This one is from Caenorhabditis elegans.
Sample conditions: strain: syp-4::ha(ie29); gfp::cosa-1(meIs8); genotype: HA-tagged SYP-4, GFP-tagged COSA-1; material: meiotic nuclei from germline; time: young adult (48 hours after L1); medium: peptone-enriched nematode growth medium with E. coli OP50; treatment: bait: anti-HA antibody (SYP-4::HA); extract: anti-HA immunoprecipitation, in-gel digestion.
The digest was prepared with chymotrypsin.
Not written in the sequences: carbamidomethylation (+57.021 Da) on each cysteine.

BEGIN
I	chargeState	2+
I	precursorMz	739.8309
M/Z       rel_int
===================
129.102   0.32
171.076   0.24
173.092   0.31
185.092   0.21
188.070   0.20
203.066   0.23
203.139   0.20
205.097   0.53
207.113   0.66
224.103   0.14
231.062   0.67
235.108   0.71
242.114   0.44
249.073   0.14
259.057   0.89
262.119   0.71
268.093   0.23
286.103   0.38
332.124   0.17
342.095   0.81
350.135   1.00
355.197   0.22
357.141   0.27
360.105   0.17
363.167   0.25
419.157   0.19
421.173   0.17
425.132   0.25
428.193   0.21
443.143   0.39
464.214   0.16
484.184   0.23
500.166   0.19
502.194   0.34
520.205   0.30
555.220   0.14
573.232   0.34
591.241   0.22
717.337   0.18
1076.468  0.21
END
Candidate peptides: no confident match
Observed mass: 1477.647 Da